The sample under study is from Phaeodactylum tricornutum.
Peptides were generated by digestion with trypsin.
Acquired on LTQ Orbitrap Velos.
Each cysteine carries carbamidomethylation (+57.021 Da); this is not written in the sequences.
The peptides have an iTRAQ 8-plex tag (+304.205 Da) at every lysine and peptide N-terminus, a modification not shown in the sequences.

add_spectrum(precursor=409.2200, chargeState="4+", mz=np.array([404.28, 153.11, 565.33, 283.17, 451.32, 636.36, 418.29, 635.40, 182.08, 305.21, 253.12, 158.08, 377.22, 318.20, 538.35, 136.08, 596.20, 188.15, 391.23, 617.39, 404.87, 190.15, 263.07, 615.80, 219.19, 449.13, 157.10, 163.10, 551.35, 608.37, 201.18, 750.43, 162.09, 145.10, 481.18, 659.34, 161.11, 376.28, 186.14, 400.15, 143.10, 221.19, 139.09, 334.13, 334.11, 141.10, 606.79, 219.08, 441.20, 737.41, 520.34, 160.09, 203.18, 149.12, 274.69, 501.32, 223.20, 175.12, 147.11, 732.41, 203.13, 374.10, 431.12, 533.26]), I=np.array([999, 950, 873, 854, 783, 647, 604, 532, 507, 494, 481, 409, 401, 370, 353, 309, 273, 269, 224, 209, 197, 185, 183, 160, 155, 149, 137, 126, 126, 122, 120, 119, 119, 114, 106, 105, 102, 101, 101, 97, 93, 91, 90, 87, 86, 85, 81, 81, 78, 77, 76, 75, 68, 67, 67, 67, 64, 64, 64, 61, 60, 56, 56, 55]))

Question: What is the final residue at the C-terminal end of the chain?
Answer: It is lysine (K).

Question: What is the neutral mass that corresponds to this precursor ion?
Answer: Using (m/z − 1.00728) × 4, the mass is 1632.851 Da.

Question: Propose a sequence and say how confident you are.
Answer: VFGEM(+15.99)DPSK (confidence 99%)

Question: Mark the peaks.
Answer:
404.28,b1
451.32,y1
635.40,y3
305.21,cleaved tag
318.20,y3²⁺
538.35,y2
617.39,y3-H2O
615.80,y8²⁺
449.13,internal GEM(+15.99)D
551.35,b2
608.37,b3
750.43,y4
481.18,internal FGEM(+15.99)
376.28,a1
606.79,y8-H2O²⁺
737.41,b4
520.34,y2-H2O
732.41,y4-H2O
533.26,y7-H2O²⁺